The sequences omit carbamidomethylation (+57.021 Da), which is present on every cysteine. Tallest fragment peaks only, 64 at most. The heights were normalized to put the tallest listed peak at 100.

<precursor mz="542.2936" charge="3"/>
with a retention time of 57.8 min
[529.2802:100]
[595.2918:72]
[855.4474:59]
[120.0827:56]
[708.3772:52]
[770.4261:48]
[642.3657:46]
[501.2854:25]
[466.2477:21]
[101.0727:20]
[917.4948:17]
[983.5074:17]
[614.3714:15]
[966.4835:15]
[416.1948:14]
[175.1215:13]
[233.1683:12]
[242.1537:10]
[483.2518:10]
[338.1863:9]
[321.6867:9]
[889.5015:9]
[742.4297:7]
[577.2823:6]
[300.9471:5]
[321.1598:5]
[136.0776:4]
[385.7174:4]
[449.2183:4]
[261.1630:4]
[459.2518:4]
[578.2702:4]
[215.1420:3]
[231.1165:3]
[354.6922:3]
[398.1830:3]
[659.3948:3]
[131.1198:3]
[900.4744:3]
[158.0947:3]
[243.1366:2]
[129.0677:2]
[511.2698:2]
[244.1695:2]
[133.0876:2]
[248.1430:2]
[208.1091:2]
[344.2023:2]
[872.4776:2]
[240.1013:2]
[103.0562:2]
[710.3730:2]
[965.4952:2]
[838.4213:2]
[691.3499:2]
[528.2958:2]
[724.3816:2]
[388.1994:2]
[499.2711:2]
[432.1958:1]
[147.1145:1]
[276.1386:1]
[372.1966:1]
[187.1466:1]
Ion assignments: y1 (175.1215) | y2 (338.1863) | y3 (466.2477) | y4 (595.2918) | y5 (708.3772) | y5++ (354.6922) | y6 (855.4474) | y7 (983.5074) | b4 (416.1948) | b5 (529.2802) | b6 (642.3657) | b6++ (321.6867) | b7 (770.4261) | b7++ (385.7174) | b8 (917.4948) | b8++ (459.2518) | y1-NH3 (158.0947) | y2-NH3 (321.1598) | y3-NH3 (449.2183) | y4-H2O (577.2823) | y4-NH3 (578.2702) | y5-NH3 (691.3499) | y6-NH3 (838.4213) | y7-H2O (965.4952) | y7-NH3 (966.4835) | y7-H2O++ (483.2518) | b4-H2O (398.1830) | b5-H2O (511.2698) | b8-NH3 (900.4744) | a4 (388.1994) | a5 (501.2854) | a6 (614.3714) | a7 (742.4297) | a8 (889.5015) | internal IE-CO (215.1420) | internal FI-CO (233.1683) | internal LQ (242.1537) | internal IE (243.1366) | internal QF-CO (248.1430) | internal FI (261.1630) | internal QF (276.1386) | imm(Q) (101.0727) | imm(F) (120.0827) | imm(Y) (136.0776)
Best match: RDGSILQFIEQYR (99%)
Mods: none; Order not shown by the fragments: R1-S4

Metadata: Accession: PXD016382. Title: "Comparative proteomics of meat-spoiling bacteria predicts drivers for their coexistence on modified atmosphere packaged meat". Recorded for this sample: material: bacterial cells; medium: meat simulation medium; time: exponential growth phase. Digest: trypsin. Peptides were fragmented with HCD and the spectra were recorded on Q Exactive HF-X.